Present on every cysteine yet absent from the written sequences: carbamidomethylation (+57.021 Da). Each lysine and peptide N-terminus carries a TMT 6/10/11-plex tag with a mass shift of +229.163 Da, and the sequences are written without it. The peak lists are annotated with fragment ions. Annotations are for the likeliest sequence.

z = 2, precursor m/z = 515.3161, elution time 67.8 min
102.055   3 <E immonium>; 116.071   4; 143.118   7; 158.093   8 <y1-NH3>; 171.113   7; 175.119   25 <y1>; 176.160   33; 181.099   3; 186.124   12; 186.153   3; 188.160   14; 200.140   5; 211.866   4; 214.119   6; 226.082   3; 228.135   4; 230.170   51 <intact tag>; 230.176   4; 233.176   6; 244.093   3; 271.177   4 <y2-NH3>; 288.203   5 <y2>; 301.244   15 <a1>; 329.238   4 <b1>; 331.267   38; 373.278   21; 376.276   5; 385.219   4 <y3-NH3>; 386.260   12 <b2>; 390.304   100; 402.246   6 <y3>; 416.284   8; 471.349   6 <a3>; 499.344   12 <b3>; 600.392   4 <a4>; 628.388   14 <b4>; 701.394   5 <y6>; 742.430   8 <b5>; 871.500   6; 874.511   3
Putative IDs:
  VGLENIR, 99%
Molecular formula: C42[13C]4H81N12[15N]O13 | Explained intensity: 39% | Measured neutral mass: 1028.618 Da | Residues the ladder does not order: none

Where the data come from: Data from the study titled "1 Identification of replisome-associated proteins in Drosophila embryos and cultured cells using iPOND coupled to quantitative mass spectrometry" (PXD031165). The sample was taken from Drosophila melanogaster. Proteins were subjected to digestion with trypsin. Fragmentation was done with HCD.